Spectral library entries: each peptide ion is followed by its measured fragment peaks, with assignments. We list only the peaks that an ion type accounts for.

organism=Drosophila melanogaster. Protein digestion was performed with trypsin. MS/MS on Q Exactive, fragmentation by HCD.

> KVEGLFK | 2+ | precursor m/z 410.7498
72.081 14 immonium V
84.045 2 immonium E-H2O
84.081 100 immonium K-NH3
86.097 13 immonium L/I
101.108 4 a1
102.055 2 immonium E
120.081 22 immonium F
129.102 50 y1-H2O
130.086 15 y1-NH3
147.113 19 y1
200.176 2 a2
210.160 1 b2-H2O
211.144 3 b2-NH3
228.171 1 b2
276.170 3 y2-H2O
286.139 6 int(VEG)
294.181 13 y2
300.155 5 int(EGL)
397.208 2 b4-NH3
399.221 2 int(VEGL)
402.237 7 precursor-NH3(2+)
407.266 1 y3
447.222 1 int(EGLF)
464.285 5 y4
499.325 1 a5
510.291 1 b5-NH3
527.320 2 b5
575.316 2 y5-H2O
593.328 6 y5
692.396 4 y6
Confidence in the match: firm, 99%